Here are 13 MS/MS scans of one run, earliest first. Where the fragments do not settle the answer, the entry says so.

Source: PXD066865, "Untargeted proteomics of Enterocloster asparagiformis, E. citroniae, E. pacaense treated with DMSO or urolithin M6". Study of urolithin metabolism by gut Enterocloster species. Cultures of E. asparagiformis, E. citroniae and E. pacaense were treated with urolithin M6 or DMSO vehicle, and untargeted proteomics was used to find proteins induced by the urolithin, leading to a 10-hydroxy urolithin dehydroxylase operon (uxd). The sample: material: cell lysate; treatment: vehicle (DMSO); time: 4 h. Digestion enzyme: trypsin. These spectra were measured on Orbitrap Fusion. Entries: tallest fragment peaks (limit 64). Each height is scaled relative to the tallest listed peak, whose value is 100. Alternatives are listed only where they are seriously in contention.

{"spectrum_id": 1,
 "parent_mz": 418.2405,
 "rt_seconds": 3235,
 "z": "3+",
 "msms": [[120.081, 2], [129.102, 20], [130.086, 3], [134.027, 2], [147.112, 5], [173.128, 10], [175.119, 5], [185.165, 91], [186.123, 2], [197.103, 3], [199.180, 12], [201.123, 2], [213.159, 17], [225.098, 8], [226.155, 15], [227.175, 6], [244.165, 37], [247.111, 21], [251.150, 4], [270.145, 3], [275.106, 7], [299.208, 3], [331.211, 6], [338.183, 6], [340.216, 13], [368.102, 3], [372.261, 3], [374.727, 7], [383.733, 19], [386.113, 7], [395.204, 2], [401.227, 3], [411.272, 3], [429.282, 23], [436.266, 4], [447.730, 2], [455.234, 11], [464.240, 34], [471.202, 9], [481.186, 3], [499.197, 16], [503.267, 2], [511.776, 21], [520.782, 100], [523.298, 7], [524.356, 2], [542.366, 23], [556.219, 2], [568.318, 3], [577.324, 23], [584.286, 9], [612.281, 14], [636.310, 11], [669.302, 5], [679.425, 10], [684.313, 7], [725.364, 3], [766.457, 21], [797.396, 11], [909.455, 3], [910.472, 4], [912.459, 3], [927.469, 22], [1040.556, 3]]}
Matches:
#1 VILC[+58.0055]SHLGKPK	0.90
Peak assignments:
mz,ion
520.782,y9++
185.165,a2
244.165,y2
464.240,y8++
429.282,y4
542.366,y5
577.324,y10++
927.469,y8
247.111,int(LC[+58.0055]-CO)
766.457,y7
511.776,y9-H2O++
129.102,y1-H2O
383.733,y7++
213.159,b2
499.197,int(LC[+58.0055]SH)
226.155,y2-H2O
340.216,y6++
199.180,int(IL-CO)
455.234,y8-H2O++
679.425,y6
225.098,int(SH)
386.113,int(C[+58.0055]SH)
374.727,y7-H2O++
275.106,int(LC[+58.0055])
338.183,int(SHL)
227.175,int(IL)
147.112,y1
436.266,int(HLGK)
251.150,int(HL)
411.272,y4-H2O
299.208,int(LGK)
130.086,y1-NH3
197.103,int(SH-CO)
372.261,y3
1040.556,y9
368.102,int(C[+58.0055]SH-H2O)
568.318,y10-H2O++
909.455,y8-H2O
186.123,int(GK)
395.204,int(SHLG)

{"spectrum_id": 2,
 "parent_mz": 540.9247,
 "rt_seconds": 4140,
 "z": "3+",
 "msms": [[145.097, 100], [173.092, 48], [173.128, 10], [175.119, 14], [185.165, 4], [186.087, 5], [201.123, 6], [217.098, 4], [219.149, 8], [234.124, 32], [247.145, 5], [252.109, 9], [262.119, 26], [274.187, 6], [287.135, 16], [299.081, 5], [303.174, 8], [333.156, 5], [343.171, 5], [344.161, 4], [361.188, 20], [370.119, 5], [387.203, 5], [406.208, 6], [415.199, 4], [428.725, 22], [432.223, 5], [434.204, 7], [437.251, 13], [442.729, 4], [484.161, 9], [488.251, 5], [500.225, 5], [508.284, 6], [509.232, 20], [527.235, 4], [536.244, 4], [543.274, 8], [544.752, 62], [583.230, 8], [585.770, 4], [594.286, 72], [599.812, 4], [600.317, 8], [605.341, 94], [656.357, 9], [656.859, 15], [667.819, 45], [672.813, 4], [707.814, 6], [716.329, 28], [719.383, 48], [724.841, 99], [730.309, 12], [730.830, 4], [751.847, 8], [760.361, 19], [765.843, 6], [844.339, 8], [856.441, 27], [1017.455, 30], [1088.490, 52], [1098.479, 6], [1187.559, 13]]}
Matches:
#1 TANFVAC[+58.0055]HNPAYVR	0.90
Peak assignments:
mz,ion
145.097,a2
724.841,y12++
605.341,y5
594.286,y10++
544.752,y9++
1088.490,y9
719.383,y6
173.092,b2
667.819,y11++
234.124,int(NF-CO)
1017.455,y8
716.329,y12-NH3++
856.441,y7
262.119,int(NF)
428.725,y7++
509.232,y8++
361.188,int(NFV)
760.361,y13++
287.135,b3
175.119,y1
437.251,y3
1187.559,y10
484.161,int(AC[+58.0055]HN)
252.109,int(HN)
303.174,y5++
219.149,int(FV-CO)
751.847,y13-NH3++
434.204,b4
508.284,y4
406.208,a4
274.187,y2
370.119,int(AC[+58.0055]H)
333.156,int(ANF)
247.145,int(FV)
432.223,int(ANFV)
299.081,int(C[+58.0055]H)
186.087,int(AN)
585.770,y10-NH3++

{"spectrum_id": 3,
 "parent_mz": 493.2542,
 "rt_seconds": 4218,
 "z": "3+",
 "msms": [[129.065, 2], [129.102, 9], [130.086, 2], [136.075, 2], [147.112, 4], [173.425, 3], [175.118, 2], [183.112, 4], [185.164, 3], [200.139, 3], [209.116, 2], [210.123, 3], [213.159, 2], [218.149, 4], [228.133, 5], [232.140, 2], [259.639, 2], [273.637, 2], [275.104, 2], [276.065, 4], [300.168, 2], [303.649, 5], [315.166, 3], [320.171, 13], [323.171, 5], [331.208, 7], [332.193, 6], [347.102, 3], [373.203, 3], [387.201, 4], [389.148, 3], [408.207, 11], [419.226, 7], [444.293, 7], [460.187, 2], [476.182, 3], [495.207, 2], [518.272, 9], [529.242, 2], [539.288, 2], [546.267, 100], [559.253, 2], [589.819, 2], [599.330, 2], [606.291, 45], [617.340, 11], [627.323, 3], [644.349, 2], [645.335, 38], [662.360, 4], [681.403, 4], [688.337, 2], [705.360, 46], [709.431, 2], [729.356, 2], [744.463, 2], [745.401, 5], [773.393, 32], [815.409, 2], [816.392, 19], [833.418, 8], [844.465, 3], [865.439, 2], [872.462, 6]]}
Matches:
#1 RYPEVQVIC[+58.0055]NAK	0.90
Peak assignments:
mz,ion
546.267,b4
705.360,y6
606.291,y5
645.335,b5
773.393,b6
816.392,y7-NH3
320.171,b2
617.340,a5
518.272,a4
129.102,y1-H2O
833.418,y7
332.193,y3
872.462,b7
323.171,b5++
745.401,a6
228.133,int(VQ)
303.649,y5++
387.201,b6++
218.149,y2
147.112,y1
276.065,int(C[+58.0055]N)
844.465,a7
627.323,b5-H2O
185.164,int(VI-CO)
315.166,y3-NH3
347.102,int(C[+58.0055]NA)
389.148,int(IC[+58.0055]N)
476.182,y4-NH3
200.139,y2-H2O
136.075,imm(Y)
273.637,b4++
460.187,int(IC[+58.0055]NA)
130.086,y1-NH3
209.116,b3++
213.159,int(VI)
275.104,int(IC[+58.0055])
688.337,y6-NH3
529.242,b4-NH3

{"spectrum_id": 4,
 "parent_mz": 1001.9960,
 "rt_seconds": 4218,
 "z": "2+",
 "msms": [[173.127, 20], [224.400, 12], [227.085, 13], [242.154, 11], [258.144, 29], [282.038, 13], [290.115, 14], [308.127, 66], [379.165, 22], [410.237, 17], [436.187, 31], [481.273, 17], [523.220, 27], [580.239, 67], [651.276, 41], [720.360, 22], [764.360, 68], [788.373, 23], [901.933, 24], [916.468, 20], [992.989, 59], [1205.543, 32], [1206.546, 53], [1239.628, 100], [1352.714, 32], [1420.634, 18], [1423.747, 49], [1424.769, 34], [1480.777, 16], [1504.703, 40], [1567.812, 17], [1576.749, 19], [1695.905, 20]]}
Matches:
#1 SIGVAAPVRESGDIAGSGAC[+58.0055]K	0.90
Peak assignments:
mz,ion
1239.628,b13
764.360,y8
580.239,y6
308.127,y2
992.989,parent-H2O++
1423.747,b15
651.276,y7
1504.703,y15
1352.714,b14
436.187,y4
258.144,b3
523.220,y5
901.933,y19++
788.373,y16++
379.165,y3
173.127,a2
481.273,b6-H2O
410.237,b5-H2O
1567.812,b17
1480.777,b16
290.115,y2-H2O

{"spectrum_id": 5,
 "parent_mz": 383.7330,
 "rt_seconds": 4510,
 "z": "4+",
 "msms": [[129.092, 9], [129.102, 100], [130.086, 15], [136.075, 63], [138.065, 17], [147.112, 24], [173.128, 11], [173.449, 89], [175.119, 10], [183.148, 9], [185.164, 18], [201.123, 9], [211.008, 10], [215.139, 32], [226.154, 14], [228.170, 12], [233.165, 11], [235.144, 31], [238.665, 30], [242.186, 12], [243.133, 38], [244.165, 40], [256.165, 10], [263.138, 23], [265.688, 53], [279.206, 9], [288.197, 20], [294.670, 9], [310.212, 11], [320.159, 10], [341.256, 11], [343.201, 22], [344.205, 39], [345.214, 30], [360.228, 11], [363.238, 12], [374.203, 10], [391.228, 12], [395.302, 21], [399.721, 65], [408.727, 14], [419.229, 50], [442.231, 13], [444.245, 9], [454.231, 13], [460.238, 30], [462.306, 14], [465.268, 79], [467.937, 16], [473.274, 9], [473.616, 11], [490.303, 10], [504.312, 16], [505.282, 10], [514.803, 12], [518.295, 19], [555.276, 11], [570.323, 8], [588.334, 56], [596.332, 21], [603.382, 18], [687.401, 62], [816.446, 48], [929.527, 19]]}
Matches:
#1 IKVYVIEVKDTPK	0.50
#2 IKVYVLEVKDTPK	0.50
Peak assignments (first sequence):
mz,ion
129.102,y1-H2O
465.268,y8++
399.721,y7-H2O++
136.075,imm(Y)
687.401,y6
588.334,y5
816.446,y7
244.165,y2
344.205,y6++
243.133,int(IE)
215.139,int(IE-CO)
235.144,int(VY-CO)
460.238,y4
345.214,y3
147.112,y1
263.138,int(VY)
596.332,y10++
929.527,y8
603.382,b5
504.312,b4
130.086,y1-NH3
408.727,y7++
226.154,y2-H2O
442.231,y4-H2O
242.186,b2
228.170,int(KV)
514.803,y9++
341.256,b3
473.616,y12+++
490.303,int(KVYV)
444.245,int(VKDT)
294.670,y5++
570.323,y5-H2O

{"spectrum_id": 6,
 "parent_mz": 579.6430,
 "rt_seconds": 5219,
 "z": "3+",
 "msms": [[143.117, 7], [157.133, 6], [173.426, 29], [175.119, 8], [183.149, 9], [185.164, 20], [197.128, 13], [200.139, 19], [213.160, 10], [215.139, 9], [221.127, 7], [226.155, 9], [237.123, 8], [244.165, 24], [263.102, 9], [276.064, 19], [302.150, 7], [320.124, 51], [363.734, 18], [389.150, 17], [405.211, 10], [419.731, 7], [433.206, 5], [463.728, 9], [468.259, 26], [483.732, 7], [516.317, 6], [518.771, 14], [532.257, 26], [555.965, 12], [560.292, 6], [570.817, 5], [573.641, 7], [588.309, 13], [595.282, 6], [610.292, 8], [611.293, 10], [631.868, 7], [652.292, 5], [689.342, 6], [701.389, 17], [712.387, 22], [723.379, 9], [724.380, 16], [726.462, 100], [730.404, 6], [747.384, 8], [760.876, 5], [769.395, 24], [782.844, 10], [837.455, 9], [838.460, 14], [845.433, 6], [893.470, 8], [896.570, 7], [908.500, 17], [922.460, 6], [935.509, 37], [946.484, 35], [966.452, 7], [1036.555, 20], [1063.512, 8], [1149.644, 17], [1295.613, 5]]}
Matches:
#1 AKNC[+58.0055]IITPHISWAPK	0.90
Peak assignments:
mz,ion
935.509,y8
468.259,y8++
244.165,y2
769.395,y13++
1036.555,y9
200.139,b2
389.150,int(NC[+58.0055]I)
1149.644,y10
701.389,y6
838.460,y7
518.771,b9++
588.309,y5
555.965,y14+++
226.155,y2-H2O
747.384,b13++
573.641,parent-H2O+++
419.731,y7++
631.868,y11++
760.876,y13-NH3++
Looks chimeric with: DFGIPIVNKR/2 at m/z 579.83, with y1 175.119, b2 263.102, b3 320.124, b4 433.206, y6 726.462, y8 896.570

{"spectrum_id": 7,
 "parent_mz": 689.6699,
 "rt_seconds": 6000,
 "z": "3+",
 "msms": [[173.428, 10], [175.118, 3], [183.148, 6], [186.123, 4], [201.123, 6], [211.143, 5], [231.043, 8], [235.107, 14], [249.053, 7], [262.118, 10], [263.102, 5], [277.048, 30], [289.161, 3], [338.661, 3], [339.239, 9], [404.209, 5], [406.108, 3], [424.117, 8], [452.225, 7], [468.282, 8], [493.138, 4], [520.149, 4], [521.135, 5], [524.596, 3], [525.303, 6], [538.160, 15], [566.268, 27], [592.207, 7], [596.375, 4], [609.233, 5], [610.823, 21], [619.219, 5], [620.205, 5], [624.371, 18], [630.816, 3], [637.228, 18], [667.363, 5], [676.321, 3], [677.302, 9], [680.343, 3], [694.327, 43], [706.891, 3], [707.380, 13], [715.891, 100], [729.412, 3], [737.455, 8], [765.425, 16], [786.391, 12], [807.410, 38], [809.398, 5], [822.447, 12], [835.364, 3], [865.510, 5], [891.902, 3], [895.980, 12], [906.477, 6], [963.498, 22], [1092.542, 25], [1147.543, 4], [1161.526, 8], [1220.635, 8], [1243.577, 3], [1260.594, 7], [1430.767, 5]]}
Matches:
#1 C[+58.0055]DFNVPLKEGVIQNYNR	0.90
Peak assignments:
mz,ion
715.891,y12++
694.327,y5
807.410,y6
277.048,b2
566.268,y4
1092.542,y9
963.498,y8
610.823,y10++
637.228,b5
624.371,int(PLKEGV)
765.425,y13++
538.160,b4
235.107,int(DF-CO)
707.380,y12-NH3++
822.447,y14++
895.980,y15++
262.118,int(FN)
677.302,y5-NH3
339.239,int(PLK)
1161.526,b10
424.117,b3
1220.635,y10
468.282,int(PLKE)
249.053,a2
1260.594,b11
452.225,y3
525.303,int(PLKEG)
183.148,int(PL-CO)
906.477,y7
667.363,y11++
609.233,a5
620.205,b5-NH3
521.135,b4-NH3
619.219,b5-H2O
211.143,int(PL)
263.102,int(DF)
404.209,y6++
1430.767,y12
520.149,b4-H2O
175.118,y1
406.108,b3-H2O
289.161,y2
706.891,y12-H2O++

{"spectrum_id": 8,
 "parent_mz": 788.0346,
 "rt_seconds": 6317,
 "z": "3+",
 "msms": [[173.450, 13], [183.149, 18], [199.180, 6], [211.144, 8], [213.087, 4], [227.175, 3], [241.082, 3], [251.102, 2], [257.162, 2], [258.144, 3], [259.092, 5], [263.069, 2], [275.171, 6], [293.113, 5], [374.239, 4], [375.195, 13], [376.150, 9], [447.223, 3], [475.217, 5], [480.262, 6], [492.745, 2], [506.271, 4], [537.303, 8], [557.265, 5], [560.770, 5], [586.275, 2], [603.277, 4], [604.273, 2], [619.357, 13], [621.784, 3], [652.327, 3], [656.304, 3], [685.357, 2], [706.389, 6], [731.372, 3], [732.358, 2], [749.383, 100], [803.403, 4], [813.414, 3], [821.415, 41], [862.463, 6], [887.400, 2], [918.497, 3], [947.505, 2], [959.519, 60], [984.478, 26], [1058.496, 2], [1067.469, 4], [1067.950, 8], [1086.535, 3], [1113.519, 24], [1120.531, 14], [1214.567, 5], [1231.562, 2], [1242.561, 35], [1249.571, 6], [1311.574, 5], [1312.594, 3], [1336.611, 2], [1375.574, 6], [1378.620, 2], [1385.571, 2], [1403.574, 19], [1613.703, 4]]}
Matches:
#1 RFTTLSDYEEC[+58.0055]PIPDYVQK	0.90
Peak assignments:
mz,ion
749.383,y6
959.519,y8
821.415,b7
1242.561,b10
984.478,b8
1113.519,b9
1403.574,b11
183.149,int(PI-CO)
1120.531,y9
375.195,y6++
619.357,b5
376.150,int(PDY)
537.303,y4
211.144,int(PI)
1249.571,y10
862.463,y7
1375.574,a11
706.389,b6
275.171,y2
480.262,y8++
557.265,b9++
1214.567,a10
259.092,int(EE)
475.217,int(PDYV)
560.770,y9++
293.113,int(YE)
603.277,int(PDYVQ)
1613.703,b13
374.239,y3
803.403,b7-H2O
506.271,b4
213.087,int(PD)
652.327,y5
258.144,y2-NH3
241.082,int(EE-H2O)
731.372,y6-H2O
621.784,b10++
257.162,y2-H2O
1378.620,y11
1231.562,y10-H2O
492.745,b8++
1385.571,b11-H2O
732.358,y6-NH3
685.357,int(PIPDYV)

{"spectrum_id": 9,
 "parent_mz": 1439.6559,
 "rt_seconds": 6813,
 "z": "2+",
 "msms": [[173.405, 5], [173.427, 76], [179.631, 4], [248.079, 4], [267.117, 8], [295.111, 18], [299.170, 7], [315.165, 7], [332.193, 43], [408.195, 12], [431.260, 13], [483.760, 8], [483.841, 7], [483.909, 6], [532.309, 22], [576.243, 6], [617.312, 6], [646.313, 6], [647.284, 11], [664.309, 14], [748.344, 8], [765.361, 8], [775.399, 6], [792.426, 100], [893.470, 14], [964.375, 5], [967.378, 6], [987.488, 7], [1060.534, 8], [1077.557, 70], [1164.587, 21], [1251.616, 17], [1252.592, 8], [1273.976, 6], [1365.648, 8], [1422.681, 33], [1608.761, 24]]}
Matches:
#1 MYIANATGC[+58.0055]SSIWGNSSPSTPYTVNAK	0.90
Peak assignments:
mz,ion
792.426,y7
1077.557,y10
332.193,y3
1422.681,y14
1608.761,y15
532.309,y5
1164.587,y11
295.111,b2
1251.616,y12
664.309,b6
893.470,y8
431.260,y4
408.195,b3
647.284,b6-NH3
765.361,b7
1365.648,y13
267.117,a2
1060.534,y10-NH3
315.165,y3-NH3
299.170,int(IAN)
775.399,y7-NH3
576.243,b5-NH3

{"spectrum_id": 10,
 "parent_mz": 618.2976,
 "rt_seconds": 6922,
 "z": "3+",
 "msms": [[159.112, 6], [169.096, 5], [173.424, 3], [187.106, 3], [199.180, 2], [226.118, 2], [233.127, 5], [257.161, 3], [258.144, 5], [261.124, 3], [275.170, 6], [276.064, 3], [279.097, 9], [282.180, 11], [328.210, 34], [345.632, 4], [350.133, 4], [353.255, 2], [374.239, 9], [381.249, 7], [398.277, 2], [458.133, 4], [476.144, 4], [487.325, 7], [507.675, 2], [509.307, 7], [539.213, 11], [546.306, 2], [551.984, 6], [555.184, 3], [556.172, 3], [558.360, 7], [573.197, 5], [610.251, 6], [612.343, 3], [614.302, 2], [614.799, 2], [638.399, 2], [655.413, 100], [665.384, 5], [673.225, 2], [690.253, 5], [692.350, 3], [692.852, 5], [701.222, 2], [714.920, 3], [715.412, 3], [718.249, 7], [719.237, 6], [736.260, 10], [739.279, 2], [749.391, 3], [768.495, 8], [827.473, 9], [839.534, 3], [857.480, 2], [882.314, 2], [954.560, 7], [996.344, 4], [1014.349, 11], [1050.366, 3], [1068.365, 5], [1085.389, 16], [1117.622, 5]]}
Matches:
#1 EAC[+58.0055]NPYYDALPAIVQK	0.90
Peak assignments:
mz,ion
655.413,y6
328.210,y6++
1085.389,b9
539.213,int(PYYD)
1014.349,b8
282.180,int(ALP)
736.260,b6
374.239,y3
279.097,int(YD)
768.495,y7
718.249,b6-H2O
558.360,y5
487.325,y4
954.560,y9
509.307,int(PAIVQ)
381.249,int(PAIV)
275.170,y2
610.251,int(PYYDA)
719.237,b6-NH3
1068.365,b9-NH3
258.144,y2-NH3
169.096,int(PA)
1117.622,y10
233.127,int(PY-CO)
573.197,b5
476.144,b4
350.133,int(YDA)
458.133,b4-H2O
996.344,b8-H2O
556.172,b5-NH3
555.184,b5-H2O
839.534,y8
276.064,int(C[+58.0055]N)
257.161,y2-H2O
261.124,int(PY)

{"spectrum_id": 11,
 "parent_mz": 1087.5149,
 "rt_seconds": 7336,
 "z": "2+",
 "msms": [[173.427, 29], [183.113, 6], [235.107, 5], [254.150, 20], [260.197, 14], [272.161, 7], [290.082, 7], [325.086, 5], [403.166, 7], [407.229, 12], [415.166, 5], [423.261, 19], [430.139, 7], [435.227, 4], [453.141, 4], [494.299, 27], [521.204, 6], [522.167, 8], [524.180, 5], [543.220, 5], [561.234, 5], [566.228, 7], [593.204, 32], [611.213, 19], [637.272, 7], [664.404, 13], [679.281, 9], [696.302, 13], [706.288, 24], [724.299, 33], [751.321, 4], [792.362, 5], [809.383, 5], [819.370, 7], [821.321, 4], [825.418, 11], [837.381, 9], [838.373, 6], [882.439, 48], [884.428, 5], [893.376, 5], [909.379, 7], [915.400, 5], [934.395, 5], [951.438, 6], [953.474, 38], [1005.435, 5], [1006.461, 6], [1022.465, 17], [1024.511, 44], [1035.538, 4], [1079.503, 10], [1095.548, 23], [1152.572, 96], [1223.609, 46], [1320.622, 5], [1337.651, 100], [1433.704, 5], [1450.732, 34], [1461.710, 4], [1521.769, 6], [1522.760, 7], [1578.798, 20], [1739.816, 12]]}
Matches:
#1 LSAYC[+58.0055]GAINAGAAAGC[+58.0055]GIAYLK	0.90
Peak assignments:
mz,ion
1337.651,y14
1152.572,y12
882.439,y8
1223.609,y13
1024.511,y10
953.474,y9
1450.732,y15
724.299,b7
494.299,y4
706.288,b7-H2O
1095.548,y11
1578.798,y17
254.150,b3-H2O
423.261,y3
1022.465,b10
260.197,y2
664.404,y6
696.302,a7
407.229,a4
1739.816,y18
825.418,y7
837.381,b8
272.161,b3
290.082,int(C[+58.0055]GA)
1522.760,y16 isotope
819.370,b8-H2O
403.166,int(C[+58.0055]GAI)
1521.769,y16
183.113,b2-H2O
934.395,b9-NH3
325.086,int(YC[+58.0055])
809.383,a8
1320.622,y14-NH3
1433.704,y15-NH3
235.107,int(AY)
1005.435,b10-NH3
453.141,int(AYC[+58.0055]G)
435.227,b4

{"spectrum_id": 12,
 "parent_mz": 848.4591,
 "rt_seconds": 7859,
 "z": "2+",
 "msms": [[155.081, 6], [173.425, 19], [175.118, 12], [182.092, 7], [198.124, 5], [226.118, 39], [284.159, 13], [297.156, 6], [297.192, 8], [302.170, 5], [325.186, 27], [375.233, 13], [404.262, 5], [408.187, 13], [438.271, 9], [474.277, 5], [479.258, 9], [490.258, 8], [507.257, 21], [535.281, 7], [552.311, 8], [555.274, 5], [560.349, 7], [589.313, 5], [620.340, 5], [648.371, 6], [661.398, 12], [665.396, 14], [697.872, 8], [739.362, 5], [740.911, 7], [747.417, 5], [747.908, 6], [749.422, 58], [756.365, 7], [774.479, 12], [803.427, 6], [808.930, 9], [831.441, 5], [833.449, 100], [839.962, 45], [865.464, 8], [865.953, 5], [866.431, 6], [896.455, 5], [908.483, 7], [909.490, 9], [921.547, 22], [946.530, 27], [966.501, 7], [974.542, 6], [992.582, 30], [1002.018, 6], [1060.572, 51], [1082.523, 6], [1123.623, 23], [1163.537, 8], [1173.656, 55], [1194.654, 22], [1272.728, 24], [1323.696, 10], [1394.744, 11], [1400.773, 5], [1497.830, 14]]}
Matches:
#1 TTVAEAMAFLTGVTKR	0.99
Peak assignments:
mz,ion
992.582,y9
1123.623,y10
921.547,y8
1194.654,y11
284.159,b3-H2O
175.118,y1
774.479,y7
661.398,y6
1394.744,y13
1323.696,y12
697.872,y13++
560.349,y5
747.417,y14++
555.274,b6-H2O
302.170,b3
404.262,y3
589.313,y11-NH3++
Looks chimeric with: QAPQVLNLPFVDSIR/2 at m/z 848.97, with b3 297.156, y3 375.233, y4 490.258, y7 833.449, y8 946.530, y9 1060.572, y10 1173.656, y11 1272.728, y12 1400.773, y13 1497.830

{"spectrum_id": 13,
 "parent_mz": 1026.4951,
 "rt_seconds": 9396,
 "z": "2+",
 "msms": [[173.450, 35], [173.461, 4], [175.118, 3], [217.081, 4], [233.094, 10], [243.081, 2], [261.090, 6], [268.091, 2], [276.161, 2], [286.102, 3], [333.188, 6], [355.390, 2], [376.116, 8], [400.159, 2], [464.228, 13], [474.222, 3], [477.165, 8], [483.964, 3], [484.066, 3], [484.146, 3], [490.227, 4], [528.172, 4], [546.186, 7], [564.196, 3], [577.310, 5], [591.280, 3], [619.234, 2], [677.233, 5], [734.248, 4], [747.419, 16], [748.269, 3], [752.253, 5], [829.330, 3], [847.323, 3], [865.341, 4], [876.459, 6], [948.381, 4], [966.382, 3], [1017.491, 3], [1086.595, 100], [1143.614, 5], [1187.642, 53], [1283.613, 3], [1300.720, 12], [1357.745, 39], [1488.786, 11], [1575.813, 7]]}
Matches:
#1 C[+58.0055]VDTSMGLTPLEGLIMGTR	0.90
Peak assignments:
mz,ion
1086.595,y10
1187.642,y11
1357.745,y13
747.419,y7
464.228,y4
1300.720,y12
1488.786,y14
233.094,a2
376.116,b3
477.165,b4
1575.813,y15
546.186,b5-H2O
333.188,y3
876.459,y8
261.090,b2
577.310,y5
677.233,b6-H2O
752.253,b7
948.381,b9-H2O
734.248,b7-H2O
217.081,int(DT)
865.341,b8
966.382,b9
847.323,b8-H2O
564.196,b5
175.118,y1
1017.491,parent-H2O++
243.081,b2-H2O